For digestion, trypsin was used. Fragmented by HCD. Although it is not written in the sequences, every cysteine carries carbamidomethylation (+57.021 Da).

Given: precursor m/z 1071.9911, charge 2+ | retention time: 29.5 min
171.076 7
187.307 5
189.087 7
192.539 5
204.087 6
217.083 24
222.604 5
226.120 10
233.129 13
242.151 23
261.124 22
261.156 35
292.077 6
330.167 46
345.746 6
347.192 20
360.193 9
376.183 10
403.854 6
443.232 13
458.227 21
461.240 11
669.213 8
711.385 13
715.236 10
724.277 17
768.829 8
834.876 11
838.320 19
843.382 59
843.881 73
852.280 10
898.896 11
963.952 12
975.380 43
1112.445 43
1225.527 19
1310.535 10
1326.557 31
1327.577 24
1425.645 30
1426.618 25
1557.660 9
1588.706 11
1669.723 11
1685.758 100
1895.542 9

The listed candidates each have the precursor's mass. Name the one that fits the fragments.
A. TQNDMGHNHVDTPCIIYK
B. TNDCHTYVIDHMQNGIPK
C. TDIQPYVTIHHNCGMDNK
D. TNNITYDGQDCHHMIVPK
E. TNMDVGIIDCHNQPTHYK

Candidate C. Matched b and y ion counts: 0 for A, 0 for B, 15 for C, 1 for D and 0 for E.

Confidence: 0.99
Peak assignments: a2 = 189.09 | b2 = 217.08 | QP internal = 226.12 | PY-CO internal = 233.13 | IQ internal = 242.15 | PY internal = 261.12 | y2 = 261.16 | b3 = 330.17 | PYV internal = 360.19 | y3 = 376.18 | b4 = 458.23 | PYVT internal = 461.24 | PYVTIH internal = 711.39 | y6 = 724.28 | y14-NH3²⁺ = 834.88 | y7 = 838.32 | y14²⁺ = 843.38 | y14²⁺ iso1 = 843.88 | y15-NH3²⁺ = 898.90 | y16²⁺ = 963.95 | y8 = 975.38 | y9 = 1112.45 | y10 = 1225.53 | y12 = 1425.65 | y13 = 1588.71 | y14 = 1685.76